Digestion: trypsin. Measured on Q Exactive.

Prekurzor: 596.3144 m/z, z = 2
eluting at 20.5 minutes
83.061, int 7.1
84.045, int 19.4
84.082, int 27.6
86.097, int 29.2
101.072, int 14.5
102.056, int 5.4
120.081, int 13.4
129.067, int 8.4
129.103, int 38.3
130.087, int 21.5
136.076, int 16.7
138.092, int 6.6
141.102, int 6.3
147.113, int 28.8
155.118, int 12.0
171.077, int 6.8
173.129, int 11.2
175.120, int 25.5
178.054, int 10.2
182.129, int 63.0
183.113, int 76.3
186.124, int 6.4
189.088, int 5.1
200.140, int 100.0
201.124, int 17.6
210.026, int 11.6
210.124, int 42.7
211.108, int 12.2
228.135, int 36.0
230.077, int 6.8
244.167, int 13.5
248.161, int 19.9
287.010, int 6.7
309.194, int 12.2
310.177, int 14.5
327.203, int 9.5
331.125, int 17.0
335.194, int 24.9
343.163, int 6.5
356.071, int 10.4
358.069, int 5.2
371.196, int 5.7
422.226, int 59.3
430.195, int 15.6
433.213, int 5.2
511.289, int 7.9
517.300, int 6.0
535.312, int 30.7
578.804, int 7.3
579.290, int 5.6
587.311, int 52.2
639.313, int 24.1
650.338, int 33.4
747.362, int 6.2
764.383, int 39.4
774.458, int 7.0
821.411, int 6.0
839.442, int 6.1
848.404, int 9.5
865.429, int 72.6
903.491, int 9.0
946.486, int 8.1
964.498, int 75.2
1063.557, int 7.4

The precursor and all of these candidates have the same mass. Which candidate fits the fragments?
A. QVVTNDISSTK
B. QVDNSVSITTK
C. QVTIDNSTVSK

A

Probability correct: 0.99
Fragment matches:
200.140: a2
183.113: internal VT-H2O
964.498: y9
865.429: y8
422.226: y4
587.311: precursor-H2O^2+
210.124: b2-H2O
764.383: y7
129.103: y1-H2O
228.135: b2
650.338: y6
535.312: y5
86.097: immonium L/I
147.113: y1
84.082: immonium K-NH3
335.194: y3
639.313: b6-H2O
130.087: y1-NH3
248.161: y2
84.045: immonium Q-NH3
201.124: internal VT
331.125: internal TND
430.195: internal VTND
101.072: a1
310.177: b3-NH3
309.194: b3-H2O
211.108: b2-NH3
173.129: internal VT-CO
327.203: b3
848.404: y8-NH3
946.486: y9-H2O
1063.557: y10
171.077: internal ST-H2O
230.077: internal ND
343.163: internal NDI
517.300: y5-H2O
189.088: internal ST